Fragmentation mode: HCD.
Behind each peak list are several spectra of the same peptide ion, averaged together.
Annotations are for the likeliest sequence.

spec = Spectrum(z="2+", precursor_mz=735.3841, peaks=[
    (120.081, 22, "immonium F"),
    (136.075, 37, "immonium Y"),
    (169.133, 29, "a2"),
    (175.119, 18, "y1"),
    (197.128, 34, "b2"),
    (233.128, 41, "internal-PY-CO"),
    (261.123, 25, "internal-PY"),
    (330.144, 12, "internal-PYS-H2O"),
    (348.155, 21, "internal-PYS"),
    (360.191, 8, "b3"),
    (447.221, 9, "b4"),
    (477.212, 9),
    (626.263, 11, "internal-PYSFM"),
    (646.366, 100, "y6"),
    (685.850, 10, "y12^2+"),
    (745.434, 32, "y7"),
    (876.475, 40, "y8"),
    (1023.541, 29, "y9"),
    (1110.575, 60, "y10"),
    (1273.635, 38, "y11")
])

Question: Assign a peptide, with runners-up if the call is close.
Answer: VPYSFMVPIFGGR
Conf.: 99%

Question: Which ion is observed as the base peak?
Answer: Ion: y6. m/z: 646.366. Corresponds to the last 6 residues (PIFGGR), charge 1+.

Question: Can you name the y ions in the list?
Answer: y1, y6, y7, y8, y9, y10, y11 and y12.

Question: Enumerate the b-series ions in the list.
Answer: b2, b3 and b4.